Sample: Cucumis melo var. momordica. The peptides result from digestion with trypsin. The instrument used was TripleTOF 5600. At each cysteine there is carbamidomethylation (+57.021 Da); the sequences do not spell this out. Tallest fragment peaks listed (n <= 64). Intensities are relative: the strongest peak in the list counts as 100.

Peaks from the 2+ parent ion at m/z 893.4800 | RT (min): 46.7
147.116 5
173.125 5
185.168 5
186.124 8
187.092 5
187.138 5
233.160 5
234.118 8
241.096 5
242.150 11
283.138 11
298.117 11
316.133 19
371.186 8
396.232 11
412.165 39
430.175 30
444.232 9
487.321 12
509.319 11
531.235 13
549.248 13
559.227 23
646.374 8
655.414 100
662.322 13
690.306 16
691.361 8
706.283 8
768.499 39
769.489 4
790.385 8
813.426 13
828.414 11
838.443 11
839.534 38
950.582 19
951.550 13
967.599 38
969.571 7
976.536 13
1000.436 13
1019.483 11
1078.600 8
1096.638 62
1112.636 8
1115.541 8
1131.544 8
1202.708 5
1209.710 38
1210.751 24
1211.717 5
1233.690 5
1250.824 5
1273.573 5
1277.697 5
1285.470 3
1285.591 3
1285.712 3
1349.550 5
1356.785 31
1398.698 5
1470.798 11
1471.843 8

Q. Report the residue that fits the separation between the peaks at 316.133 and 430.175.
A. Spacing 114.042 -> asparagine (N), residue mass 114.043.

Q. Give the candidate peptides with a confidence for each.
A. EWNFLEQALPANLIK (confidence 0.99)

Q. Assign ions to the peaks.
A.
487.321 → y4
655.414 → y6
768.499 → y7
839.534 → y8
967.599 → y9
1096.638 → y10
1209.710 → y11
1356.785 → y12
316.133 → b2
430.175 → b3
1131.544 → b9
950.582 → y9-NH3
298.117 → b2-H2O
412.165 → b3-H2O
559.227 → b4-H2O
1000.436 → b8-H2O
283.138 → int(PAN)

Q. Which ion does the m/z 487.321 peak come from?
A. The annotation at m/z 487.321 is y4, which stands for the last 4 residues (NLIK), charge 1+.